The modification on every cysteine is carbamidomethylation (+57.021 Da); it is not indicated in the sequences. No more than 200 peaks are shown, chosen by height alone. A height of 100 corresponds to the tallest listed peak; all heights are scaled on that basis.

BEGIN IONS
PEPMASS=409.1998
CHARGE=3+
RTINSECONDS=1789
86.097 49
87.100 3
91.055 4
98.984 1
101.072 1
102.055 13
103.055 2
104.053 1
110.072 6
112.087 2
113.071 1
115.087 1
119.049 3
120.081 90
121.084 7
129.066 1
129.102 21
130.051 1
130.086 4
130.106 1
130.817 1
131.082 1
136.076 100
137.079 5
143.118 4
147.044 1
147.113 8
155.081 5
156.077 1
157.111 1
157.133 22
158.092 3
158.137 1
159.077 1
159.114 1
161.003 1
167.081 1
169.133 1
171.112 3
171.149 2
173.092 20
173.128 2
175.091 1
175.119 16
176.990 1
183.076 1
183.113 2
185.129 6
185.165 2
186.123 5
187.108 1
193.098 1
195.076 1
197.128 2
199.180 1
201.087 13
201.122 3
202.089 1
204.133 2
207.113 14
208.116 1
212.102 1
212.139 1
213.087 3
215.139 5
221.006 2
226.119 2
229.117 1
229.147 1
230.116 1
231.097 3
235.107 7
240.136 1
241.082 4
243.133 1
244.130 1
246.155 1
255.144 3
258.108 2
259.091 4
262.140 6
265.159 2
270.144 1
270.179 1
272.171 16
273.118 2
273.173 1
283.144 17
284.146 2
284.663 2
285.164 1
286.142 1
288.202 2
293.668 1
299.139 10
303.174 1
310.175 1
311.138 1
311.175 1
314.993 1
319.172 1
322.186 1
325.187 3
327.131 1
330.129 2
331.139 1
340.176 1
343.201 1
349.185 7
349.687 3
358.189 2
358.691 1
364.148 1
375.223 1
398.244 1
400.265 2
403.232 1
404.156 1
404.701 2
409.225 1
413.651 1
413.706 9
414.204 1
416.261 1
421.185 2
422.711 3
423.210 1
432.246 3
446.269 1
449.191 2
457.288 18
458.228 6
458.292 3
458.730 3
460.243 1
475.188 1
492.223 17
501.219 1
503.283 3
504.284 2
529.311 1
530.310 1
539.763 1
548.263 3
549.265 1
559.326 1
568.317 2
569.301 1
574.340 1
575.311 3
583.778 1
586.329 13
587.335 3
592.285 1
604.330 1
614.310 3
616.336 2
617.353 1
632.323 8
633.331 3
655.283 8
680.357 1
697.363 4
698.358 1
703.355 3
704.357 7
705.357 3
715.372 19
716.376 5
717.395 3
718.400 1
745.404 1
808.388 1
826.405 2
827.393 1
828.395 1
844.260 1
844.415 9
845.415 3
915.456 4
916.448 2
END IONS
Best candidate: FYAEEEGKPR (near certain)
PTMs: none
Formula: C55H80N14O18
Precursor error: +0.1 ppm
Measured neutral mass: 1224.578 Da
Residues whose order the peaks leave open: none
Ion assignments: 175.119 = y1 | 272.171 = y2 | 400.265 = y3 | 457.288 = y4 | 229.147 = y4++ | 586.329 = y5 | 293.668 = y5++ | 715.372 = y6 | 358.189 = y6++ | 844.415 = y7 | 422.711 = y7++ | 915.456 = y8 | 458.228 = y8++ | 539.763 = y9++ | 311.138 = b2 | 158.092 = y1-NH3 | 255.144 = y2-NH3 | 568.317 = y5-H2O | 569.301 = y5-NH3 | 284.663 = y5-H2O++ | 697.363 = y6-H2O | 349.185 = y6-H2O++ | 826.405 = y7-H2O | 827.393 = y7-NH3 | 413.706 = y7-H2O++ | 283.144 = a2 | 173.092 = internal AE-CO | 183.076 = internal AE-H2O | 186.123 = internal GK | 201.087 = internal AE | 207.113 = internal YA-CO | 231.097 = internal EE-CO | 235.107 = internal YA | 241.082 = internal EE-H2O | 259.091 = internal EE | 330.129 = internal AEE | 364.148 = internal YAE | 102.055 = imm. E | 112.087 = imm. R-NH3 | 120.081 = imm. F | 136.076 = imm. Y | 121.084 = imm. F 13C | 137.079 = imm. Y 13C | 202.089 = internal AE 13C | 208.116 = internal YA-CO 13C | 273.173 = y2 13C | 284.146 = a2 13C | 285.164 = y5-H2O++ 13C | 349.687 = y6-H2O++ 13C | 358.691 = y6++ 13C | 414.204 = y7-H2O++ 13C | 423.210 = y7++ 13C | 458.292 = y4 13C | 458.730 = y8++ 13C | 587.335 = y5 13C | 716.376 = y6 13C | 828.395 = y7-NH3 13C | 845.415 = y7 13C

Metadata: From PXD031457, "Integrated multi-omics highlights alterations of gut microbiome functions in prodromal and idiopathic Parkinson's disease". Multi-omics study (metagenomics, metatranscriptomics, metabolomics and metaproteomics) of fecal microbiomes from people with Parkinson's disease, people with idiopathic REM sleep behaviour disorder (a prodrome of Parkinson's disease) and healthy controls. These runs are label-free metaproteomics of stool samples, aimed at functional differences of the gut microbiome between the groups. The sample: organism: human gut metagenome; material: feces. Digested with trypsin. Note that the instrument was Q Exactive HF.